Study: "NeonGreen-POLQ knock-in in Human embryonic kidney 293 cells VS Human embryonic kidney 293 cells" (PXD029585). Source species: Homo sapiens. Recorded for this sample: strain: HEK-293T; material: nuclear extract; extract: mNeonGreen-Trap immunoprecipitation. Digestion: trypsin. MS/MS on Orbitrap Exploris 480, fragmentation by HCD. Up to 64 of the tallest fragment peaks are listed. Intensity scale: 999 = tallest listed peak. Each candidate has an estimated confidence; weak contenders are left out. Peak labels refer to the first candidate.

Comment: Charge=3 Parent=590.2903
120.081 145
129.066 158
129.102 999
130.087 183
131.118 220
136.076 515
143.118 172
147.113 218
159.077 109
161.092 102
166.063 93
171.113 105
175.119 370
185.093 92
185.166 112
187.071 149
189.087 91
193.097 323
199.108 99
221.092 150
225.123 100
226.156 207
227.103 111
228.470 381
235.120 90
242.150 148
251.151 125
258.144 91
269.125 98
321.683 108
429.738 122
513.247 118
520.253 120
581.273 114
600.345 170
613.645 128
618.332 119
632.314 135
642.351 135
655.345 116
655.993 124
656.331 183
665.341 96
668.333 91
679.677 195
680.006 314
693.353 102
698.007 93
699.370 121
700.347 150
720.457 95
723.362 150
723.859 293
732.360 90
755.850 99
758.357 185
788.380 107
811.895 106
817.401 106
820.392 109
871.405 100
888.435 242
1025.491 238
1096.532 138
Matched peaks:
175.119: y1
225.123: b2-NH3
242.150: b2
513.247: y9 2+
600.345: y5
755.850: y14-NH3 2+
817.401: y7
871.405: y8-NH3
888.435: y8
1025.491: y9
1096.532: y10
Suggested sequence: IQQGM(+15.99)VAHACNPNTLR
Certainty: 90%
Also possible: -
Chemical formula: C72H121N25O23S2; Explained intensity: 17%; Bonds covered: 7 of 15; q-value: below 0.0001; Protein match: Zinc finger protein 714 (ZNF714, Q96N38); Protein positions: 501-516; Precursor neutral mass: 1767.849 Da; Order not shown by the fragments: I1-Q2, Q3-V6, C10-N11, P12-L15